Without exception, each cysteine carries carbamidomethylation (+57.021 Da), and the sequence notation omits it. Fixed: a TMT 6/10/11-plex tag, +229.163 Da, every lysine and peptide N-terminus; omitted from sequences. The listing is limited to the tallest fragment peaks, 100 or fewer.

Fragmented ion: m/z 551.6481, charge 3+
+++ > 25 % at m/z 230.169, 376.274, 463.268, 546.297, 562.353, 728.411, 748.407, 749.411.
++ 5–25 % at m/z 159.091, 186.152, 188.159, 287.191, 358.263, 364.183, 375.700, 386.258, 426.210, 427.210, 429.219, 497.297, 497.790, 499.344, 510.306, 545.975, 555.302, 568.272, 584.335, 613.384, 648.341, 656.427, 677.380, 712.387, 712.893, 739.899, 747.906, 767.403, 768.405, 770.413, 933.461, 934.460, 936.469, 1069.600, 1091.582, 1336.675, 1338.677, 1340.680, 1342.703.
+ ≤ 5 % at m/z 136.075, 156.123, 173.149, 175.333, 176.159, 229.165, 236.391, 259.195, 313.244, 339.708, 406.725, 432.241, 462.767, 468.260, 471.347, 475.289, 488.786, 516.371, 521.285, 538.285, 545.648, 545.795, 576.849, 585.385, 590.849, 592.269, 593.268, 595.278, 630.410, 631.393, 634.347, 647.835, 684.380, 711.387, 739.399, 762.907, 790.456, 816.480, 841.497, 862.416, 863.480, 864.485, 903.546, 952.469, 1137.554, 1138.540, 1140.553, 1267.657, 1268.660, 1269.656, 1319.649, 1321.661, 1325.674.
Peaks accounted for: 376.274 -> y_1, 562.353 -> y_2, 677.380 -> y_3, 790.456 -> y_4, 903.546 -> y_5, 634.347 -> y_8^2, 287.191 -> b_1, 386.258 -> b_2, 499.344 -> b_3, 613.384 -> b_4, 863.480 -> b_6, 1091.582 -> b_8, 259.195 -> a_1, 358.263 -> a_2, 471.347 -> a_3, 545.648 -> parent-H2O^3, 545.975 -> parent-NH3^3, 159.091 -> imm. W, 230.169 -> whole tag
Peptide matches:
1. GVINDILDWK plus a sodium ion in place of a proton (+21.982 Da), site not determined	0.90
From protein: Acetyl-CoA carboxylase 1 (Acaca, Q5SWU9)
Location: 2199-2208
Measured neutral mass: 1651.922 Da

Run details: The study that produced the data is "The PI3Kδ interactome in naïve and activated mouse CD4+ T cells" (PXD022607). This sample is of Mus musculus origin. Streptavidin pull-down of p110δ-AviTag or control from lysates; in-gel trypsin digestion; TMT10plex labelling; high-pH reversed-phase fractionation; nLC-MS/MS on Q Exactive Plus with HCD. Sample details: material: CD4+ T cell blasts; extract: streptavidin affinity purification; mixed: p110δ-AviTag vs control pull-down, unstimulated vs TCR-stimulated. The sample was digested using trypsin. Which instrument and fragmentation? Q Exactive Plus and HCD.